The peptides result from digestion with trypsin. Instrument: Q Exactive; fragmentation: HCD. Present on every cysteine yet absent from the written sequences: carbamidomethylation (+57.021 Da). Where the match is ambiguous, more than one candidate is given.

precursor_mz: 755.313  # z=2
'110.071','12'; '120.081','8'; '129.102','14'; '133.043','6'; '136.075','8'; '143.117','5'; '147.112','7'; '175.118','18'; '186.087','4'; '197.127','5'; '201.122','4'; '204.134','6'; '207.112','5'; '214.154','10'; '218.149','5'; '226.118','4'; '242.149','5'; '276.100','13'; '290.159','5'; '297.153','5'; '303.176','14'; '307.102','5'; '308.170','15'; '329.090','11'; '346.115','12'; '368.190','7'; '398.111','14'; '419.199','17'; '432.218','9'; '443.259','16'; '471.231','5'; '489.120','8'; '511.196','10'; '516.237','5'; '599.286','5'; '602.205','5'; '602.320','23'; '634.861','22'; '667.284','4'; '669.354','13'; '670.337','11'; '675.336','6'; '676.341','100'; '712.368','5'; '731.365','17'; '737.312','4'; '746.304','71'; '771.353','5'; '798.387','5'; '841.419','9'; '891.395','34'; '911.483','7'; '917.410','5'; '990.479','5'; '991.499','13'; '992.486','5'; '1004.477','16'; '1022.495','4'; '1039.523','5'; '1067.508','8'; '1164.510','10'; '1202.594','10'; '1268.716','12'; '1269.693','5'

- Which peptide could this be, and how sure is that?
  QGCCLCEGLEQR
P(correct): 99%
Close rivals: none close

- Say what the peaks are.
    133.043 imm. C(cam)
  175.118 y1
  186.087 b2
  303.176 y2
  329.090 b3-NH3
  346.115 b3
  432.218 y3
  489.120 b4-NH3
  602.205 b5-NH3
  602.320 y5
  731.365 y6
  746.304 precursor-H2O^2+
  891.395 y7
  1004.477 y8
  1164.510 y9
Likely interfering peptide: GLHYQLEPEPQAK [z=2] - y1 147.112, y2 218.149, b3 308.170, y4 443.259, b4 471.231, y6 669.354, b7 841.419, y8 911.483, b9 1067.508, y10 1202.594